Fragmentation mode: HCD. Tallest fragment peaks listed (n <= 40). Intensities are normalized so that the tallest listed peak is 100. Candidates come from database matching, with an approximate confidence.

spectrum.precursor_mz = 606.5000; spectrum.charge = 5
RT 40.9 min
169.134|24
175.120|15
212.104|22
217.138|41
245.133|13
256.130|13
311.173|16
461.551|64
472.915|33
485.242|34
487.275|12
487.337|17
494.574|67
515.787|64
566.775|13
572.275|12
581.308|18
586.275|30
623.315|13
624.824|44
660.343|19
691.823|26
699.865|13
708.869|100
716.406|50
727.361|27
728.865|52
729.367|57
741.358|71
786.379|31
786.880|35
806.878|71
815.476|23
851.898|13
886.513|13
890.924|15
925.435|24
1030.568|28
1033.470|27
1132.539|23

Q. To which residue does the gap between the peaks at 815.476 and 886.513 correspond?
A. The gap comes to 71.037. The residue that fits is alanine (A), residue mass 71.037.

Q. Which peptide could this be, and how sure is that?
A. ATQHYGAHAPHPNVMPASMGSAVNDALKR - 0.99

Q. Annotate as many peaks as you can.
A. {"175.120": "y1", "212.104": "PN internal", "256.130": "PAS internal", "311.173": "PNV internal", "461.551": "b13^3", "472.915": "y14^3", "487.275": "y9^2", "487.337": "y4", "494.574": "b14^3", "515.787": "y10^2", "581.308": "y11^2", "586.275": "b11^2", "624.824": "y12^2", "660.343": "y13^2", "691.823": "b13^2", "699.865": "y14-H2O^2", "708.869": "y14^2", "716.406": "y6", "741.358": "b14^2", "806.878": "b15^2", "815.476": "y7", "886.513": "y8", "890.924": "b17^2", "925.435": "b18-H2O^2", "1030.568": "y10"}

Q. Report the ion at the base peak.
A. The signal at m/z 708.869 is annotated y14^2: the last 14 residues (PASMGSAVNDALKR), charge 2+.